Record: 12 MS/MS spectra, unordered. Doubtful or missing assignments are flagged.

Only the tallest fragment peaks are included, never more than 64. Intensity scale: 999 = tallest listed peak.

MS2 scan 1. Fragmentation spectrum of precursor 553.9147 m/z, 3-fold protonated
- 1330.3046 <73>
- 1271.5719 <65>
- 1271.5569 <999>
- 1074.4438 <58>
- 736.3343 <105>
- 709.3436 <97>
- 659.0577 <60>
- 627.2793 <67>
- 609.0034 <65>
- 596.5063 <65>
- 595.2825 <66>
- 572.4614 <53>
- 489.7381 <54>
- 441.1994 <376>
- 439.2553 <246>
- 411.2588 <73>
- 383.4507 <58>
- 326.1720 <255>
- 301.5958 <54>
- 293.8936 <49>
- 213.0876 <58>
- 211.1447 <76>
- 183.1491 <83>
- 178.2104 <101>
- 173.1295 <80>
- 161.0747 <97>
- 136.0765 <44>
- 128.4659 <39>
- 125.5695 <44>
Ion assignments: none made
Best hit: no confident match

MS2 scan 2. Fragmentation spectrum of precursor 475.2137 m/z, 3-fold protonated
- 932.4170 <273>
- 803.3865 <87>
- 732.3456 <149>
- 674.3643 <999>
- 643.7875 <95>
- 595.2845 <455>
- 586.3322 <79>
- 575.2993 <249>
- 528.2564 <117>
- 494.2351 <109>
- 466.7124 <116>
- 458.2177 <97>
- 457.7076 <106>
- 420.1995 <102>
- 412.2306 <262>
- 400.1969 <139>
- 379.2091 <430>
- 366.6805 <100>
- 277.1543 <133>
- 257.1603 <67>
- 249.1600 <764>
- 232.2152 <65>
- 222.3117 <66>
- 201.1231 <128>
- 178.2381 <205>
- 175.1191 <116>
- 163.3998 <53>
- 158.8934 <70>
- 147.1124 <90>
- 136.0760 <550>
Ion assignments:
932.4170	b8
201.1231	b2
458.2177	b4
147.1124	y1
Best hit: ISQEETM(ox)PETDK
Estimated confidence: 50%
Alternative assignments: none

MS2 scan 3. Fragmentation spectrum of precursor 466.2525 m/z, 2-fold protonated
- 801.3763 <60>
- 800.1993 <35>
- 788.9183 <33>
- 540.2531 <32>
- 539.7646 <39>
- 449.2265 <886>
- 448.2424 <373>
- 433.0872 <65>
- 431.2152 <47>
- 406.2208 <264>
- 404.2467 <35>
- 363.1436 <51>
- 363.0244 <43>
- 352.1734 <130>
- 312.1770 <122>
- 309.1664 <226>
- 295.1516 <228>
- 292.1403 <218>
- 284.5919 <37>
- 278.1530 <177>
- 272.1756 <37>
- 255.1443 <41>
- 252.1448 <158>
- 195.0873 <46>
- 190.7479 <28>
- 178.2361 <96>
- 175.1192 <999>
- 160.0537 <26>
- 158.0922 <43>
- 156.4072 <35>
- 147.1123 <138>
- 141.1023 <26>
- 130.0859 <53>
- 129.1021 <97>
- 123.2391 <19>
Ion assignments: none made
Best hit: unassigned

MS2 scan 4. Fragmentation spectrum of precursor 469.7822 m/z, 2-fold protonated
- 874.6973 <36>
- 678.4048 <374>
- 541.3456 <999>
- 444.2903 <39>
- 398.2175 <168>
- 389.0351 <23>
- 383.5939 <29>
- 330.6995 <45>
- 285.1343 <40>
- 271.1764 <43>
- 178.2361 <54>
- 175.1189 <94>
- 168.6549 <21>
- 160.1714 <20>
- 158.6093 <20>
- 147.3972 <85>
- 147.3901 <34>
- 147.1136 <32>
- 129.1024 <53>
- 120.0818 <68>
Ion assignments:
541.3456	y5
678.4048	y6
398.2175	b3
175.1189	y1
120.0818	Imm-F
271.1764	y5^2
285.1343	int(FH)
444.2903	y4
Best hit: IFHPVAVR
Estimated confidence: 80%
Alternative assignments: none

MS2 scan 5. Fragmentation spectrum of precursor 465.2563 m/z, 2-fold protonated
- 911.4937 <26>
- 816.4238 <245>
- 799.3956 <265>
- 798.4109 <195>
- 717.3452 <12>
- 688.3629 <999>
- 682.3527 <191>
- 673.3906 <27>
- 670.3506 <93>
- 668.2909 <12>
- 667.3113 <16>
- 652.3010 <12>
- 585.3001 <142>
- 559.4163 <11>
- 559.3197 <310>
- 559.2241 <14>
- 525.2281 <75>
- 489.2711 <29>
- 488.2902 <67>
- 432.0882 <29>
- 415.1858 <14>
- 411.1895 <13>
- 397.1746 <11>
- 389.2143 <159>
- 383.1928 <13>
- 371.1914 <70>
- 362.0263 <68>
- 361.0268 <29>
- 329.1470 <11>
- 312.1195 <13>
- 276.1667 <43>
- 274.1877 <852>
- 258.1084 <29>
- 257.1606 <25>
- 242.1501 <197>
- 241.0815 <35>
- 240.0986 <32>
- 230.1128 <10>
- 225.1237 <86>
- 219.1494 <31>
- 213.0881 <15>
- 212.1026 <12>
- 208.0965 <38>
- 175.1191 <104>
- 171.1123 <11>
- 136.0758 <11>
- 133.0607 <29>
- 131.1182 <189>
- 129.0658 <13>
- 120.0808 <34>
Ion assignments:
688.3629	y6
274.1877	y2
559.3197	y5
799.3956	y7-17
816.4238	y7
242.1501	b2
798.4109	y7-18
389.2143	y3
175.1191	y1
670.3506	y6-18
225.1237	b2-17
371.1914	b3
240.0986	int(QE-18)
258.1084	int(QE)
257.1606	y2-17
415.1858	int(EAVD)
171.1123	int(AV)
329.1470	int(QEA)
230.1128	int(QE-28)
Best hit: IQEAVDVR
Estimated confidence: 98%
Alternative assignments: none
Calculated mass: 928.4978 Da | Order not shown by the fragments: A4-V5

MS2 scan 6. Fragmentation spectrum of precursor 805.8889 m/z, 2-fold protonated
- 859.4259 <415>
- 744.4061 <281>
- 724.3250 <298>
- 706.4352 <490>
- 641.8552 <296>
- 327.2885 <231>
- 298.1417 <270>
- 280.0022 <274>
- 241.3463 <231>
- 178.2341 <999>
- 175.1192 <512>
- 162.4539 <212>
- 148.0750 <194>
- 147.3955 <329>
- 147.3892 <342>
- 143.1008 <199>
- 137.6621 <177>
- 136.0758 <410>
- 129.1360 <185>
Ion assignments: none made
Best hit: unidentified

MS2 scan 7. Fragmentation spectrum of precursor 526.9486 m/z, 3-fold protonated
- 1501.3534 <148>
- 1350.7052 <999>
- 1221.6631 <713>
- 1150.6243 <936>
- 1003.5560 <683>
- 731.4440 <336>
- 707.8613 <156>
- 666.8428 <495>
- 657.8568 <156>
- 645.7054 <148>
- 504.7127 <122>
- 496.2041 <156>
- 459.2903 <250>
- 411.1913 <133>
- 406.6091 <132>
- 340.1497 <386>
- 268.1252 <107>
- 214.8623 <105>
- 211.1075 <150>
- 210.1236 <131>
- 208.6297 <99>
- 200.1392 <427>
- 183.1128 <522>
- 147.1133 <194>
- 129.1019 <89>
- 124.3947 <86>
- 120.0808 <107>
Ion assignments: none made
Best hit: unassigned

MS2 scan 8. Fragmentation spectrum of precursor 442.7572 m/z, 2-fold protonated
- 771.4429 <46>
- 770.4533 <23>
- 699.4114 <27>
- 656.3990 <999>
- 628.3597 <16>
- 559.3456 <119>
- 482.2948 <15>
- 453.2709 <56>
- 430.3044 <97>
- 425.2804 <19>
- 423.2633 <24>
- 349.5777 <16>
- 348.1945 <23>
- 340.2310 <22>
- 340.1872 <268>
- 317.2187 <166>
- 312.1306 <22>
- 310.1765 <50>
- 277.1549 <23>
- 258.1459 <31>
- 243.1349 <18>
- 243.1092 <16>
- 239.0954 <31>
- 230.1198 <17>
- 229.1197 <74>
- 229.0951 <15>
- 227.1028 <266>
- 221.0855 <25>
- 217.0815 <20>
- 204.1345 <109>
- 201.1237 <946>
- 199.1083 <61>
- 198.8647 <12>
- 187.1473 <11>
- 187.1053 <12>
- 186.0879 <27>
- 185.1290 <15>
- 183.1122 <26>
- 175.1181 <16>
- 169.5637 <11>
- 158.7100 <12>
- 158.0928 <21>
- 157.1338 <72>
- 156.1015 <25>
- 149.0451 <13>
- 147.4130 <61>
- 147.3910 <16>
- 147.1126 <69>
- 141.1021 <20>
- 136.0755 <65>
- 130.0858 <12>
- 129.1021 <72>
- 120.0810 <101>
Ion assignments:
656.3990	y6
201.1237	a2
340.1872	int(IPE)
227.1028	int(PE)
317.2187	y3
559.3456	y5
204.1345	y2
430.3044	y4
229.1197	b2
129.1021	y1-18
147.1126	y1
199.1083	int(PE-28)
453.2709	int(IPEI)
243.1349	int(EI)
130.0858	y1-17
187.1053	y2-17
Best hit: DIPEILGK
Estimated confidence: 95%
Alternative assignments: none
Calculated mass: 883.5015 Da | Order not shown by the fragments: D1-I2

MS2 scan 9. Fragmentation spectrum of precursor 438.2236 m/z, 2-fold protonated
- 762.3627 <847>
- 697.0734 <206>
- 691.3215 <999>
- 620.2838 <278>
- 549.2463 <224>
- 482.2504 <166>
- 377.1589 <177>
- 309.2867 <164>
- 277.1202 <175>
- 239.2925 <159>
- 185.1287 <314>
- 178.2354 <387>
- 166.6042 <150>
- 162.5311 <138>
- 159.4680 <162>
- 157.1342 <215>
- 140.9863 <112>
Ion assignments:
691.3215	y6
762.3627	y7
185.1287	b2
620.2838	y5
549.2463	y4
157.1342	a2
Best hit: IAAAMENR
Estimated confidence: 90%
Alternative assignments: none
Calculated mass: 874.4331 Da | Order not shown by the fragments: M5-R8

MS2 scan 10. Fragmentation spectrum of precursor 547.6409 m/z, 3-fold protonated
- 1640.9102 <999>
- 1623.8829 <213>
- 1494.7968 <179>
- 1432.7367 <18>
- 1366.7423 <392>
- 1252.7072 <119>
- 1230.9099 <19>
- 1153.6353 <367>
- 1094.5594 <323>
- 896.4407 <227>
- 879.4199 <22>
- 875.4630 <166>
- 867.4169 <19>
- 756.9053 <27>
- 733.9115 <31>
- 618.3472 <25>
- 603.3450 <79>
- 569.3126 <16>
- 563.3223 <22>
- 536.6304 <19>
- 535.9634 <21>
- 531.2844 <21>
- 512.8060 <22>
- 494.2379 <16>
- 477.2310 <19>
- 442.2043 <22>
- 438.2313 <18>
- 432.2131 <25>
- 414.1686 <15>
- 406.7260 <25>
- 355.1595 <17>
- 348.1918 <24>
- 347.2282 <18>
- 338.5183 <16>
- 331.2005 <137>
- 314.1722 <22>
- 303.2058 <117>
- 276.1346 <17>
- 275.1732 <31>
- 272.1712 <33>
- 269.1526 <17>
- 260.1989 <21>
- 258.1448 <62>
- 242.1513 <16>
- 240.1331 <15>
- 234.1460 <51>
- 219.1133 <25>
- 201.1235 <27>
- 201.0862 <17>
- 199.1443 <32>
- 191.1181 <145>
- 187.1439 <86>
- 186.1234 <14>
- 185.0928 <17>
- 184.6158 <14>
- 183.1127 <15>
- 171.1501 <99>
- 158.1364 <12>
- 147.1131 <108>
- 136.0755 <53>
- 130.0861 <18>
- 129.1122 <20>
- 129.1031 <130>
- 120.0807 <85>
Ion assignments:
1640.9102	prec
1366.7423	b11
1153.6353	b9
1494.7968	b12
129.1031	y1-18
1252.7072	b10
147.1131	y1
258.1448	y2-17
733.9115	y12-18^2
275.1732	y2
618.3472	b10-17^2
406.7260	b6^2
512.8060	b8^2
129.1122	a1
130.0861	y1-17
Best hit: RREEIQIVEVNQK
Estimated confidence: 50%
Alternative assignments: none

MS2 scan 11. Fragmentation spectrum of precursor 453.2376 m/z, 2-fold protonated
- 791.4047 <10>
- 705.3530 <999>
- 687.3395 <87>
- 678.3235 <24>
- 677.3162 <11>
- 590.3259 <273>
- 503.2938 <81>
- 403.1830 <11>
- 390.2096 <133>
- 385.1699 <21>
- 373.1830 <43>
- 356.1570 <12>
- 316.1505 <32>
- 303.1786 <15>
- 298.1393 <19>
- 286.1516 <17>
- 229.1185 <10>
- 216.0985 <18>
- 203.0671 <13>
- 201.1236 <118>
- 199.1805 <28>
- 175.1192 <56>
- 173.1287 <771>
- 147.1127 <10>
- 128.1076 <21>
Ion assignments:
705.3530	y6
173.1287	a2
590.3259	y5
390.2096	y3
201.1236	b2
687.3395	y6-18
503.2938	y4
175.1192	y1
373.1830	y3-17
316.1505	b3
385.1699	b4-18
298.1393	b3-18
216.0985	int(SQ)
286.1516	y2-17
303.1786	y2
203.0671	int(DS)
403.1830	b4
229.1185	int(ID)
Best hit: SIDSISQR
Estimated confidence: 98%
Alternative assignments: none
Calculated mass: 904.4614 Da | Order not shown by the fragments: S1-I2

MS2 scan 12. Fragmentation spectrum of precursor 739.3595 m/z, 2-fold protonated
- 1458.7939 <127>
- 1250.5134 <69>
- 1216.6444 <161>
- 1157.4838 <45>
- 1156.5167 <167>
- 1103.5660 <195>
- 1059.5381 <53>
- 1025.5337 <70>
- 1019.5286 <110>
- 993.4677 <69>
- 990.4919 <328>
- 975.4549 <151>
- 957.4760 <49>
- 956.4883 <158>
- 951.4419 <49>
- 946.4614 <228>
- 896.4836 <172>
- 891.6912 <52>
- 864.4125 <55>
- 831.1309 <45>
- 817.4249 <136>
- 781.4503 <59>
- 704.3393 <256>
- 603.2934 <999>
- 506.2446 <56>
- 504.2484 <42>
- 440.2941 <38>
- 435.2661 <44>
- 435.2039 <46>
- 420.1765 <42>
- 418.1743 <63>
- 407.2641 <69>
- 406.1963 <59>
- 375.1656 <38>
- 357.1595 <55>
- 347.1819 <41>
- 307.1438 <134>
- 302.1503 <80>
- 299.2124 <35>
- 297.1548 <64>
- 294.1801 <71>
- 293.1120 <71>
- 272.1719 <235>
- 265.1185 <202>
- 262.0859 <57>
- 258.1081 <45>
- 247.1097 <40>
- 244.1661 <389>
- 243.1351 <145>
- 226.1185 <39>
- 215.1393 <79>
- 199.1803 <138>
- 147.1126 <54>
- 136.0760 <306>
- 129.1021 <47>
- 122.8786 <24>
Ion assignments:
603.2934	y5
244.1661	y2
704.3393	y6
215.1393	b2
147.1126	y1
129.1021	y1-18
Best hit: LTRSSDNTTEEPK
Estimated confidence: 50%
Alternative assignments: none

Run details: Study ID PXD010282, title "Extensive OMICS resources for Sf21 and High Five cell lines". Species listed for the study: Spodoptera frugiperda and Trichoplusia ni. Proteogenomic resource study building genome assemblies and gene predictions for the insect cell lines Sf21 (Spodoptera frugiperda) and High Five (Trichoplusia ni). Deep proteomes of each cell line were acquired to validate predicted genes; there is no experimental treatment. Protein cleavage by trypsin. Fragments with a clear isotope pattern were recalculated as singly charged ions.